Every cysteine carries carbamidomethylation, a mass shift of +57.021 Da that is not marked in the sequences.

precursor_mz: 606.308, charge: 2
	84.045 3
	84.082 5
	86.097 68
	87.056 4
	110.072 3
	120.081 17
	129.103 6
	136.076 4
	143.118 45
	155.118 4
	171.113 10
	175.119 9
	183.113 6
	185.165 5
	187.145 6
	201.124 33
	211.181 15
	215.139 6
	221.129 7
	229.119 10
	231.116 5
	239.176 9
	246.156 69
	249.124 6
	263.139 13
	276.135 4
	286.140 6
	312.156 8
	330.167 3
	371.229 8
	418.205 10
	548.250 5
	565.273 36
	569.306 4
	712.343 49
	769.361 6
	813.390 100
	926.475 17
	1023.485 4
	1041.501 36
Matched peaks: y1 +R at 175.119; y2 +A at 246.156; y4 +GD at 418.205; y5 +F at 565.273; y6 +F at 712.343; y7 +T at 813.390; y8 +L at 926.475; y9 +N(deam) at 1041.501; b2 +GL at 171.113; b3 +N(deam) at 286.140; y5-NH3 at 548.250; y9-H2O at 1023.485; a2 at 143.118; LT-CO internal at 187.145; LN(deam)-CO internal at 201.124; LT internal at 215.139; TF-CO internal at 221.129; LN(deam) internal at 229.119; TF internal at 249.124; N(deam)LT-H2O internal at 312.156; N(deam)LT internal at 330.167; Imm-L/I at 86.097; Imm-F at 120.081
Top hit: GLN(deam)LTFFGDAR
Estimated confidence: almost certain
Close rivals: none close
Molecular formula: C55H82N14O17
Matched intensity: 84%
Bonds covered: 8 of 10
Protein match: Ornithine carbamoyltransferase (argI, A0A0B7GUI7)
Measured neutral mass: 1210.601 Da

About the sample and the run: Sample details: organism: Treponema phagedenis; material: cell pellet. Proteolysis was carried out with trypsin. These spectra were measured on Q Exactive.